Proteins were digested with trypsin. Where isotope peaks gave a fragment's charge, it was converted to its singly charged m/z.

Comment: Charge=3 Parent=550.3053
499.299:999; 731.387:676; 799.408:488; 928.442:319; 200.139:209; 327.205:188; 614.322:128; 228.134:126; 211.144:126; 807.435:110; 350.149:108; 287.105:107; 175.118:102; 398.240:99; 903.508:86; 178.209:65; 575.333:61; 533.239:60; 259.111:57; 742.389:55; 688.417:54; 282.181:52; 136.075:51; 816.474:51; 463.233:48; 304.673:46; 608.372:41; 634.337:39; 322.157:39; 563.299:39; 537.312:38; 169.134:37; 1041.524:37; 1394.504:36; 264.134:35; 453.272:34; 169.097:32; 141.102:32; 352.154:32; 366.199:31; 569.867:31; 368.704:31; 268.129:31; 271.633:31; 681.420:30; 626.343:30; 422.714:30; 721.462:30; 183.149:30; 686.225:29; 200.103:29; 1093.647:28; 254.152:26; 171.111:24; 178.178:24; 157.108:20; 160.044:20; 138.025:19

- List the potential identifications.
  NLVAPLIEGGADPNIR (99%)

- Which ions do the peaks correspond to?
  * 175.118 = y1
* 499.299 = y4
* 614.322 = y5
* 742.389 = y7
* 799.408 = y8
* 928.442 = y9
* 1041.524 = y10
* 626.343 = y12²⁺
* 228.134 = b2
* 327.205 = b3
* 398.240 = b4
* 608.372 = b6
* 721.462 = b7
* 157.108 = y1-H2O
* 200.139 = a2
* 141.102 = AP-CO internal
* 169.097 = AP internal
* 183.149 = PL-CO internal
* 211.144 = PL internal
* 282.181 = APL internal
* 453.272 = PLIE internal

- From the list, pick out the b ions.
  b2, b3, b4, b6 and b7.